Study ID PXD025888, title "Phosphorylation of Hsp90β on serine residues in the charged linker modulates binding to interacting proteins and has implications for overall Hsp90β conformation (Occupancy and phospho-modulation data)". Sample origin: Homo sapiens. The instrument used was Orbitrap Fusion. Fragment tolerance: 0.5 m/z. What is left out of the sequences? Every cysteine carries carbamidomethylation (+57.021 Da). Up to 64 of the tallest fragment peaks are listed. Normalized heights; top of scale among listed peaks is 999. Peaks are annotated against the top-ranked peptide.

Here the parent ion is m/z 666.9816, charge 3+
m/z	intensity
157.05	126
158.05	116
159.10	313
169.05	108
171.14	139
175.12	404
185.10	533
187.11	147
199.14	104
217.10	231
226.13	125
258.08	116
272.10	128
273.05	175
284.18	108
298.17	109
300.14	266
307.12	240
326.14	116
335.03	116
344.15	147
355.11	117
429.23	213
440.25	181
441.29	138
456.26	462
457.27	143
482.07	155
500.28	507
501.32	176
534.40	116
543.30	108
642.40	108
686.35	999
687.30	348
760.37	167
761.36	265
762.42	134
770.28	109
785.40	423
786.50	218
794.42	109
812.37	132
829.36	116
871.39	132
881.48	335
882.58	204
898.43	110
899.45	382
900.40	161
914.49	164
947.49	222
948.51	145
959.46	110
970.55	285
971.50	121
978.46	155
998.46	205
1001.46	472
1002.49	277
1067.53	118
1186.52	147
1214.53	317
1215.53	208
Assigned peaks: imm(W) (159.10); y1 (185.10); y2 (300.14); y3 (429.23); b4 (440.25); y4 (500.28); y4 13C (501.32); b11-H2O(2+) (534.40); b11(2+) (543.30); y5 (686.35); y5 13C (687.30); y6 (785.40); y6 13C (786.50); b8-H2O (794.42); b8 (812.37); b9 (899.45); b9 13C (900.40); y7 (914.49); b10 (998.46); y8 (1001.46); y8 13C (1002.49); b11-H2O (1067.53); b12 (1214.53); b12 13C (1215.53)
Top candidate: GSER[+10.0083]PSTSSVSEVWAEDR[+10.0083]
ID confidence: 0.99
PTMs: a heavy SILAC label on R4 and a heavy SILAC label on R18; Monoisotopic mass: 1997.9193 Da; Precursor mass error: +1.8 ppm; Share of listed intensity explained: 51%; Protein's organism: Homo sapiens; Measured neutral mass: 1997.923 Da; Residues the ladder does not order: G1-R4, P5-S8